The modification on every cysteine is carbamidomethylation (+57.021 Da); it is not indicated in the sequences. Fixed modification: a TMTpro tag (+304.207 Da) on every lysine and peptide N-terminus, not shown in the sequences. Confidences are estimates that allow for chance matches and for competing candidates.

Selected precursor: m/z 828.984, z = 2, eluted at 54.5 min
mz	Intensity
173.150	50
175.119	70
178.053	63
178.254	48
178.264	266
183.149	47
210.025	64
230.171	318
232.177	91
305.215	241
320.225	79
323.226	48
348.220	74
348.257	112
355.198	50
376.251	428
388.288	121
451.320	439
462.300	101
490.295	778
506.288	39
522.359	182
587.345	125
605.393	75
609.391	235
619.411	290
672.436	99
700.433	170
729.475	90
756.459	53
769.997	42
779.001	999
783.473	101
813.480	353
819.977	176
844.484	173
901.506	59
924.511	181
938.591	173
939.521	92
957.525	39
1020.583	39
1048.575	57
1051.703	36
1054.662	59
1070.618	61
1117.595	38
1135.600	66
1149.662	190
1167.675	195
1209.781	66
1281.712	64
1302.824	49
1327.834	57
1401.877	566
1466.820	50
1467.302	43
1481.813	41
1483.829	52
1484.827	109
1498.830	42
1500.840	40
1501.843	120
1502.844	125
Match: unassigned

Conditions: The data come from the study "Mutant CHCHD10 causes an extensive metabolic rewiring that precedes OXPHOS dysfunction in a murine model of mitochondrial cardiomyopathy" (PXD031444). The biological material was derived from Mus musculus. Experimental condition: material: heart. enzyme=trypsin. The instrument was Orbitrap Fusion Lumos, and the fragmentation method was HCD.